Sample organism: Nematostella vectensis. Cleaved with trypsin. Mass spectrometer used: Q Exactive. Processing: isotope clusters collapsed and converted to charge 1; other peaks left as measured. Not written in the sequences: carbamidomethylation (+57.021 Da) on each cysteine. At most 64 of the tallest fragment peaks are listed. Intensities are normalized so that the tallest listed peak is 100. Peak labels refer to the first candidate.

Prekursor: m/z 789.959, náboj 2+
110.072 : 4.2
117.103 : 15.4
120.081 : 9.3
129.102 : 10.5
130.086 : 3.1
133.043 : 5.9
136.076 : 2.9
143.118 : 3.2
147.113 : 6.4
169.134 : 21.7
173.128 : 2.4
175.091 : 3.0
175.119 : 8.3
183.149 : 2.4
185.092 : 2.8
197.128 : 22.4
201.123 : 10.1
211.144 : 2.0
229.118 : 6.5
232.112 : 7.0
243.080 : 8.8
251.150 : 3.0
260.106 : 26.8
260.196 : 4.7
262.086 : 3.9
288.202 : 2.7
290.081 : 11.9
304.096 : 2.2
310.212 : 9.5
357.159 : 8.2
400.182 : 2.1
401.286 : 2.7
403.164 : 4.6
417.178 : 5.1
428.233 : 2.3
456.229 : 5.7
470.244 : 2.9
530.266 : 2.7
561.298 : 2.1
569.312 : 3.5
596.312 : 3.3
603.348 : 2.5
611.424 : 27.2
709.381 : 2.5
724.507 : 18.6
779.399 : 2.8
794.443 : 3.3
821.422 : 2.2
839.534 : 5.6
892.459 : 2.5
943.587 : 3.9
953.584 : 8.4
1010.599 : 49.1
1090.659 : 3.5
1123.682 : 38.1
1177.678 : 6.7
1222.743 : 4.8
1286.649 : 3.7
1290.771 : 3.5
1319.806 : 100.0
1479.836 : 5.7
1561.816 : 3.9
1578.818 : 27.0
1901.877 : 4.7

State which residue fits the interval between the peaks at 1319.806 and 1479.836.
The gap is 160.030, which matches cysteine (C) with carbamidomethylation, residue mass 160.031.

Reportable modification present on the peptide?
None.

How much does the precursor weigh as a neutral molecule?
It comes to 1577.903 Da, via (m/z − 1.00728) × 2.

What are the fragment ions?
y1 (175.12); y2 (288.20); y3 (401.29); y5 (611.42); y6 (724.51); y7 (839.53); y8 (953.58); y9 (1010.60); y10 (1123.68); y11 (1222.74); y12 (1319.81); y13 (1479.84); b2 (260.11); b3 (357.16); b4 (456.23); b5 (569.31); a2 (232.11); a4 (428.23); PV-CO internal (169.13); IP-CO internal (183.15); PV internal (197.13); DI-CO internal (201.12); IP internal (211.14); DI internal (229.12); PVL internal (310.21); LGND internal (400.18); CPVL internal (470.24); Imm-C(cam) (133.04)

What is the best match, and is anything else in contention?
1. VCPVLGNDIPILLR | 0.99

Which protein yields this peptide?
ATP-grasp domain-containing protein (NEMVEDRAFT_v1g237361, A7SLX8), residues 66 to 79.